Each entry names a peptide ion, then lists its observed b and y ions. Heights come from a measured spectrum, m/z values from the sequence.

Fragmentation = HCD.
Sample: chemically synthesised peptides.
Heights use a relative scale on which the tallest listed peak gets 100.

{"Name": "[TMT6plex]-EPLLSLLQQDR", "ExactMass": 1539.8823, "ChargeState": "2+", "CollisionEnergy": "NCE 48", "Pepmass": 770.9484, "mass": [175.1190, 290.1459, 359.2128, 418.2045, 456.2656, 546.2631, 569.3496, 659.3471, 682.4337, 769.4657, 772.4312, 859.4632, 882.5498, 972.5472, 1085.6313, 1182.6841], "i": [100, 9, 97, 9, 30, 8, 49, 8, 26, 31, 5, 9, 7, 7, 4, 20], "assignment": ["y1", "y2", "b1", "y3", "b2", "y4", "b3", "y5", "b4", "b5", "y6", "y7", "b6", "y8", "y9", "y10"]}

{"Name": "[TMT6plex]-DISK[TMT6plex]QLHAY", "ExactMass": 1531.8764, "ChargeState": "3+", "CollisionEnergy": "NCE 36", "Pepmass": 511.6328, "mass": [182.0812, 253.1183, 345.1971, 390.1772, 451.7892, 458.2812, 515.8185, 545.3132, 572.3605, 640.8900], "i": [7, 3, 3, 4, 28, 4, 100, 1, 90, 5], "assignment": ["y1", "y2", "b1", "y3", "b4^2+", "b2", "b5^2+", "b3", "b6^2+", "b7^2+"]}

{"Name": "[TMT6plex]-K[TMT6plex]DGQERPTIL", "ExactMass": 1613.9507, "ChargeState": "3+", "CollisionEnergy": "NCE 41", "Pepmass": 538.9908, "mass": [132.1019, 245.1860, 294.2177, 346.2336, 351.7312, 380.2419, 443.2864, 444.2712, 508.7925, 586.8430, 587.4281, 599.3875, 685.8932, 702.4550, 728.4301, 856.4887, 913.5101, 1016.5777, 1028.5371], "i": [15, 11, 14, 1, 100, 18, 10, 47, 40, 3, 2, 8, 2, 3, 6, 2, 32, 2, 8], "assignment": ["y1", "y2", "b1^2+", "y3", "b2^2+", "b3^2+", "y4", "b4^2+", "b5^2+", "b6^2+", "b1", "y5", "b8^2+", "b2", "y6", "y7", "y8", "b5", "y9"]}

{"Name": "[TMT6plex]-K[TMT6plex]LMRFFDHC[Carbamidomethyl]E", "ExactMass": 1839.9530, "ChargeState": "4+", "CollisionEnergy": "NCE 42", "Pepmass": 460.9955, "mass": [148.0604, 294.2177, 308.0911, 329.8894, 350.7597, 378.9122, 416.2800, 427.9351, 466.2774, 494.3305, 511.9637, 567.8647, 587.4281, 641.3989, 698.9124], "i": [8, 11, 9, 14, 13, 3, 11, 5, 100, 2, 3, 1, 1, 4, 7], "assignment": ["y1", "b1^2+", "y2", "b4^3+", "b2^2+", "b5^3+", "b3^2+", "b6^3+", "b7^3+", "b4^2+", "b8^3+", "b5^2+", "b1", "b6^2+", "b7^2+"]}

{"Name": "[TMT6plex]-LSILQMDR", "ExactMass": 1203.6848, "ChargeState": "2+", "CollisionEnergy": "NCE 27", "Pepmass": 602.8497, "mass": [175.1190, 290.1459, 343.2543, 421.1864, 430.2863, 543.3704, 549.2449, 656.4544, 662.3290, 775.4131, 784.5130, 862.4451, 915.5535, 1030.5804], "i": [100, 3, 27, 3, 10, 20, 4, 19, 9, 6, 17, 23, 4, 46], "assignment": ["y1", "y2", "b1", "y3", "b2", "b3", "y4", "b4", "y5", "y6", "b5", "y7", "b6", "b7"]}